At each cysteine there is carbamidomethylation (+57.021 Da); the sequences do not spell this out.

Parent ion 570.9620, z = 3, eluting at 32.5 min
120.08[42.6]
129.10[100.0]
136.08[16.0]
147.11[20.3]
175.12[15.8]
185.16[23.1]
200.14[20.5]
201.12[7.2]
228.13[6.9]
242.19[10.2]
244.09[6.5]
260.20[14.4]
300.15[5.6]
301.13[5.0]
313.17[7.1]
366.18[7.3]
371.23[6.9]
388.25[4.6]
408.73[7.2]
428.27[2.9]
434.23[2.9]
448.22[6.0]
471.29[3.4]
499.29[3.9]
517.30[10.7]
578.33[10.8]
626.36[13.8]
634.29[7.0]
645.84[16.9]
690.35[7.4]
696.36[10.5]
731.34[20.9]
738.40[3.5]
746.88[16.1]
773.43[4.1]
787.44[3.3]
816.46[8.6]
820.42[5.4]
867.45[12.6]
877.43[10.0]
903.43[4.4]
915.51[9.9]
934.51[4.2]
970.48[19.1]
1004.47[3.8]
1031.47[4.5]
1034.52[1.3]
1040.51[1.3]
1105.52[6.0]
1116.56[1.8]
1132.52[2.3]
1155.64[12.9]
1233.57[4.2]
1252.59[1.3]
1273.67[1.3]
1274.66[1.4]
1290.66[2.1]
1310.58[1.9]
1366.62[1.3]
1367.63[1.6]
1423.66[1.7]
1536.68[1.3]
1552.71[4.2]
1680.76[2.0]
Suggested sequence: RVHMTLELPWSADR [secure, 99%]
Modifications: none
Intensity explained: 21%
Bond coverage: 7 of 13
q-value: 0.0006
Measured neutral mass: 1709.864 Da
Stretches of unproven order: R1-T5, S11-D13
Annotated peaks: y1+ = 175.12 | y4+ = 448.22 | y5+ = 634.29 | y6+ = 731.34 | y6++ = 366.18 | b5++ = 313.17 | b6+ = 738.40 | b7+ = 867.45 | b7++ = 434.23 | b2-NH3++ = 120.08

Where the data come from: This one is from Homo sapiens. Proteins were proteolysed with trypsin. The fragments were produced by HCD.